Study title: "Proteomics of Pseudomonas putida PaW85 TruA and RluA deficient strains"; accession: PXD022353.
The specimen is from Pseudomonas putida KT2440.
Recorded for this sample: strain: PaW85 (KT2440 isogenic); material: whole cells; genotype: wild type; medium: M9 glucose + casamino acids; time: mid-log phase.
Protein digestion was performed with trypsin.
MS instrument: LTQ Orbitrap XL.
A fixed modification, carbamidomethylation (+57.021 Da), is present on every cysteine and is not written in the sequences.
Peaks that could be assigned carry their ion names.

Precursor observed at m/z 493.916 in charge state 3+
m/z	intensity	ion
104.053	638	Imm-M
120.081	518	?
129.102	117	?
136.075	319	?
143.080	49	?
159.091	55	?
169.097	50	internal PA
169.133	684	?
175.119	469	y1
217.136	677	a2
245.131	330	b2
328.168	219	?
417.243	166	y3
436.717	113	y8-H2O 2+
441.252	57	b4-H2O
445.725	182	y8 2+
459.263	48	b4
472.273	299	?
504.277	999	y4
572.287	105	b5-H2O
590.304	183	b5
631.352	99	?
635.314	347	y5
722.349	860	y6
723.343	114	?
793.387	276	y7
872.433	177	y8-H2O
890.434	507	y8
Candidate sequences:
1. LMLTMPASMSLER: 0.75
2. LMLTMPASMSIER: 0.25
Leucine and isoleucine cannot be told apart here.